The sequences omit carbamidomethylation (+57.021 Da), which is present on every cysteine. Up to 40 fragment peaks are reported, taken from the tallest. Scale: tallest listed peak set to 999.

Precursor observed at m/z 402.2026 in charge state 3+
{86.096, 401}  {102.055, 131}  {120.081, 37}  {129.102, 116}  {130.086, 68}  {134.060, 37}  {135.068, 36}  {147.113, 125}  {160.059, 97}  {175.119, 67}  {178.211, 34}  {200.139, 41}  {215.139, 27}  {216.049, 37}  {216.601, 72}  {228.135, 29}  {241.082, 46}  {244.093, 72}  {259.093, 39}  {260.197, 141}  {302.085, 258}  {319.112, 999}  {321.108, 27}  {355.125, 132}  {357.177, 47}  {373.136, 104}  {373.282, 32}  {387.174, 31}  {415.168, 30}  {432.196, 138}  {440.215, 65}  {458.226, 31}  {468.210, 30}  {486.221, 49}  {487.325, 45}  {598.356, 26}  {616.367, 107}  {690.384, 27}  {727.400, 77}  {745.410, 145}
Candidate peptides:
#1 KSEEN(+0.98)ENILK [very likely, 85%]
#2 KSEENENILK isolated at M+1 [long shot, 5%]
The extra dalton could be deamidation or an isotope peak.
Modified residues: deamidation on N5
Formula: C50H85N13O21
Precursor neutral mass: 1203.586 Da
Order not shown by the fragments: K1-N5
Ion assignments for the first candidate:
{86.096, 401}(imm(L/I))  {102.055, 131}(imm(E))  {120.081, 37}(?)  {129.102, 116}(y1-H2O)  {130.086, 68}(y1-NH3)  {134.060, 37}(?)  {135.068, 36}(?)  {147.113, 125}(y1)  {160.059, 97}(?)  {175.119, 67}(?)  {178.211, 34}(?)  {200.139, 41}(?)  {215.139, 27}(?)  {216.049, 37}(?)  {216.601, 72}(?)  {228.135, 29}(?)  {241.082, 46}(?)  {244.093, 72}(?)  {259.093, 39}(?)  {260.197, 141}(y2)  {302.085, 258}(?)  {319.112, 999}(?)  {321.108, 27}(?)  {355.125, 132}(?)  {357.177, 47}(ENI internal)  {373.136, 104}(?)  {373.282, 32}(y3)  {387.174, 31}(?)  {415.168, 30}(?)  {432.196, 138}(?)  {440.215, 65}(?)  {458.226, 31}(?)  {468.210, 30}(?)  {486.221, 49}(?)  {487.325, 45}(y4)  {598.356, 26}(y5-H2O)  {616.367, 107}(y5)  {690.384, 27}(?)  {727.400, 77}(?)  {745.410, 145}(?)

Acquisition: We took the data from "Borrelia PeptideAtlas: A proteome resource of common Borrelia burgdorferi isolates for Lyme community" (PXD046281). Sample source (organism): Borreliella burgdorferi. Recorded for this sample: run type: fraction series; strain: B31-5A4; extract: total proteome, high pH reversed-phase fractionation; fraction: fraction 6.